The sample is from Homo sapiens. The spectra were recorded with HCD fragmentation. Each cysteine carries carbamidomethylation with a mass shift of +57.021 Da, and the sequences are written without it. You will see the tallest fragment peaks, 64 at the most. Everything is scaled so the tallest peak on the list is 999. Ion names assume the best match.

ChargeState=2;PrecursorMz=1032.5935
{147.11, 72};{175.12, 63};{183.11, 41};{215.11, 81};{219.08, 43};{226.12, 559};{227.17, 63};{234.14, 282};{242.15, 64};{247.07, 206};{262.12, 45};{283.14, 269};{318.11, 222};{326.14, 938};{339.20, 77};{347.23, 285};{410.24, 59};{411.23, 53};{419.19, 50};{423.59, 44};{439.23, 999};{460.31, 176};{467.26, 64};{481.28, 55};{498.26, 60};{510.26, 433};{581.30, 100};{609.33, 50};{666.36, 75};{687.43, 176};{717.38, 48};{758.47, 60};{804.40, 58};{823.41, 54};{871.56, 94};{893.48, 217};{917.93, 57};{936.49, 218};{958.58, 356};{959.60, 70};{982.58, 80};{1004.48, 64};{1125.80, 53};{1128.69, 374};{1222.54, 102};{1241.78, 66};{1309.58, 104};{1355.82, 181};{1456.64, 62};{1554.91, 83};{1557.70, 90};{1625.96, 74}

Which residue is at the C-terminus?
The residue is lysine (K).

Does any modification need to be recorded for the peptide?
Yes, the peptide bears carbamylation on the N-terminus.

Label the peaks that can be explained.
147.11 is y1 | 226.12 is int. PQ | 227.17 is int. LL | 234.14 is y2 | 242.15 is int. QL | 326.14 is b3 | 339.20 is int. PQL | 347.23 is y3 | 410.24 is int. PQLA | 411.23 is a4 | 439.23 is b4 | 460.31 is y4 | 481.28 is int. PQLAA | 510.26 is b5 | 581.30 is b6 | 687.43 is y6 | 758.47 is y7 | 823.41 is b8 | 871.56 is y8 | 936.49 is b9 | 982.58 is y19^2+ | 1128.69 is y11 | 1241.78 is y12 | 1355.82 is y13 | 1554.91 is y15 | 1625.96 is y16

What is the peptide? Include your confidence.
[Carbamyl]-GPQLAAQNLGISLANLLLSK
Confidence: 99%

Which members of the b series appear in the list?
b3, b4, b5, b6, b8 and b9.

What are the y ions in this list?
y1, y2, y3, y4, y6, y7, y8, y11, y12, y13, y15, y16 and y19.

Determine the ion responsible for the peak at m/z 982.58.
m/z 982.58 is labelled y19^2+, which refers to the last 19 residues (PQLAAQNLGISLANLLLSK), charge 2+.

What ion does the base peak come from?
The peak at m/z 439.23 is the ion b4, which here means the first 4 residues (GPQL), charge 1+.